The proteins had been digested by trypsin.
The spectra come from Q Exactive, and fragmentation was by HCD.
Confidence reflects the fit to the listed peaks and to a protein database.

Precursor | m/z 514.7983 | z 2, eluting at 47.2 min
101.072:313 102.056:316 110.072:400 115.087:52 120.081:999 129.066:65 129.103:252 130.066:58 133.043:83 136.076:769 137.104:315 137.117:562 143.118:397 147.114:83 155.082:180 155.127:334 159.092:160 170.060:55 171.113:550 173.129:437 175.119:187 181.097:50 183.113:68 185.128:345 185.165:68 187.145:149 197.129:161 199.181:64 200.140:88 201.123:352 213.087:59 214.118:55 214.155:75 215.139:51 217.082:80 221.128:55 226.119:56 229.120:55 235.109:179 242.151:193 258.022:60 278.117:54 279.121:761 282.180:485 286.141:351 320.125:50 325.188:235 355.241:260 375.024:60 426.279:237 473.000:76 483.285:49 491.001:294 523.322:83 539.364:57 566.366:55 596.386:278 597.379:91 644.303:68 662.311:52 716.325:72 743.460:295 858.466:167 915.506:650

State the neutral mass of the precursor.
M = (m/z − 1.00728) × 2 = 1027.582 Da.

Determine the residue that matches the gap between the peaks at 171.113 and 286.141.
Gap 115.028: aspartate (D), residue mass 115.027.

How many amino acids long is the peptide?
The peptide has 10 residues.

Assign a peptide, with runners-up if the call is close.
IGDFGLATVK[+8.0142]
Chance of being right: 99%
Lower-ranked matches: n/a

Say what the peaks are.
120.081,F immonium
915.506,y9
137.117,y1-H2O
171.113,b2
143.118,a2
286.141,b3
155.127,y1
743.460,y7
596.386,y6
355.241,y3
426.279,y4
242.151,GLA internal
858.466,y8
539.364,y5
320.125,GDF internal

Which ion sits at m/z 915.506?
mz=915.506; ion=y9; description=the last 9 residues (GDFGLATVK), charge 1+

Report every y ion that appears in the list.
y1, y3, y4, y5, y6, y7, y8 and y9.